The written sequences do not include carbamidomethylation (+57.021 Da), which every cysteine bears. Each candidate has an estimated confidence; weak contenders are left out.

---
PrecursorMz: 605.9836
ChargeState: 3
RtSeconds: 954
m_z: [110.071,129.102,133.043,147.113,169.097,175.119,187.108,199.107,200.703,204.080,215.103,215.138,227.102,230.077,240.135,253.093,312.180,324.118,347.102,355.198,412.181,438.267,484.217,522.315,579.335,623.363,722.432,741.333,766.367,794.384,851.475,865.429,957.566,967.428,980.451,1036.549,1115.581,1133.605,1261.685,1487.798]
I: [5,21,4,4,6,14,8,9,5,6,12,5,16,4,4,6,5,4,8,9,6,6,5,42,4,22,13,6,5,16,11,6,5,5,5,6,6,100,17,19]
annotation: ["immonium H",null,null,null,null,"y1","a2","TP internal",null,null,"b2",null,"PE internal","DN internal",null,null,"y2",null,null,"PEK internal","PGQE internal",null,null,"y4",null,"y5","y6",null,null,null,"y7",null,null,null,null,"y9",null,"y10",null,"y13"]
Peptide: VDNPEKPGQEVTPIHR - 99%
Calculated monoisotopic mass: 1814.9275 Da; Mass error: +0.8 ppm; Cleavages seen: 10 of 15; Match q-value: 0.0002; Order not fixed by the main ion series: V1-D2, P4-K6, G8-Q9, P13-I14
Another precursor seems to contribute: CADAPGCGLYK [z=2] - 147.113 y1, 347.102 b3, 794.384 y7, 865.429 y8, 980.451 y9

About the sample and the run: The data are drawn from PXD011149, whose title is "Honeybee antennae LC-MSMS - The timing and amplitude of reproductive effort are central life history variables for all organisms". Organism: Apis mellifera. The study asks why honey bees selected for royal jelly production raise far more queens, focusing on sensory differences in nurse bees. Antennal proteomes of nurse bees from unselected Italian bees and royal jelly bees (3 colonies each) were compared by label-free quantification. Digested with trypsin. Instrument = Q Exactive.